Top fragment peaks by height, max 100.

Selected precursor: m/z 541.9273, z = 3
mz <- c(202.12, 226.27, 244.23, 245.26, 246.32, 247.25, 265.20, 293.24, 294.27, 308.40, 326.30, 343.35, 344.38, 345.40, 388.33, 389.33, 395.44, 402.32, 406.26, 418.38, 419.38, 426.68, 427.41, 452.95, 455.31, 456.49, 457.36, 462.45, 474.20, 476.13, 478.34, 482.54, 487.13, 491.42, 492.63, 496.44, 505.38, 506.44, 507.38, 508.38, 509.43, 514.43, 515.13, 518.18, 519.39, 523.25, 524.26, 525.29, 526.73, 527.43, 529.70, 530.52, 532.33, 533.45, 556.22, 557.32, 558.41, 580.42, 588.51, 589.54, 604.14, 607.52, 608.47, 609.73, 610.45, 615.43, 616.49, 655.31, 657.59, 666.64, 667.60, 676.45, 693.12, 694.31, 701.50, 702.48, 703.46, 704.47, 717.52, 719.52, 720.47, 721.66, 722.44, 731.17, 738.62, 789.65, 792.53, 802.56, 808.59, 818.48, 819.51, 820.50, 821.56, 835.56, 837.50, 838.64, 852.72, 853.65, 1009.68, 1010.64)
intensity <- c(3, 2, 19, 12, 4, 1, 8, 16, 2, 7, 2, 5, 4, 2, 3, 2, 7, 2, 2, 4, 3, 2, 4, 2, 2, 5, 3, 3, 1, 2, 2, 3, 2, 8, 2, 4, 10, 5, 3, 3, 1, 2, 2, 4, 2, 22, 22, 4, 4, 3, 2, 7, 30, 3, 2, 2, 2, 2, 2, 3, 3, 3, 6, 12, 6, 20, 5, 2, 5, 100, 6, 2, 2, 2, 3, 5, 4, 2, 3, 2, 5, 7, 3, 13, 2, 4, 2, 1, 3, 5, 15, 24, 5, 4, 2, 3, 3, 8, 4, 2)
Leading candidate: YEIKEGDC(pam)PVQSGK
Confidence: probable
Molecular formula: C69H110N18O25S | Precursor mass error: -0.6 ppm | Intensity explained: 33% | Species: Homo sapiens | Stretches of unproven order: K4-G6, D7-C8, V10-K14
Peaks accounted for:
mz,ion
666.64,y12 2+
615.43,y6
293.24,b2
731.17,y13 2+
609.73,y11 2+
505.38,b8 2+
265.20,a2
616.49,y6 iso1
720.47,b6
518.18,y5
406.26,b3

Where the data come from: This one is from Homo sapiens. The study compares the proteome of ruptured (ulcerated) regions of human carotid atherosclerotic plaques with stable plaque tissue from the same specimens, using the PROTOMAP approach. Recorded for this sample: material: carotid atherosclerotic plaque tissue; clinical group: carotid atherosclerosis; method: SDS-PAGE in-gel tryptic digest, label-free LC-MS/MS; fraction: gel band 9. The enzyme used for digestion was trypsin. Fragmentation method: CID. Expect fragment mass errors of up to 0.5 m/z.